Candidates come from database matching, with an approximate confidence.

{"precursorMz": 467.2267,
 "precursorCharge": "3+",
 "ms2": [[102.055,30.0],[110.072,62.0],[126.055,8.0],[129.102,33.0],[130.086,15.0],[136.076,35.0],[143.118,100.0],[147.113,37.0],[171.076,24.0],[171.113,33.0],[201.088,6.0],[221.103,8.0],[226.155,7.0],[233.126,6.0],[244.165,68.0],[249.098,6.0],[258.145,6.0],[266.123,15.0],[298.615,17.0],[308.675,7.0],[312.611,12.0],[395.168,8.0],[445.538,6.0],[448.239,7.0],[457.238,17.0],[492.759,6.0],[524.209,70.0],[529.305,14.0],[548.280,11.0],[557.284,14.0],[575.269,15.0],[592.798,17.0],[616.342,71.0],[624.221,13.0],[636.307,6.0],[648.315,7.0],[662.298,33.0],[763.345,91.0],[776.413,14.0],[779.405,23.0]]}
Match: HQEEPYSERPK [99%]
Elemental formula: C60H90N18O21
Monoisotopic mass: 1398.6528 Da
Precursor mass error: +3.9 ppm
Bond coverage: 8 of 10
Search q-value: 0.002
Protein's organism: Mus musculus
Precursor neutral mass: 1398.658 Da
Order not shown by the fragments: H1-Q2, E8-R9
Explained peaks:
102.055	imm. E
110.072	imm. H
129.102	y1-H2O
130.086	y1-NH3
136.076	imm. Y
147.113	y1
226.155	y2-H2O
244.165	y2
249.098	b2-NH3
266.123	b2
308.675	y5++
395.168	b3
524.209	b4
529.305	y4
616.342	y5
779.405	y6

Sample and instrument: The sample under study is from Mus musculus. The peptides result from digestion with trypsin. Mass spectrometer used: Q Exactive.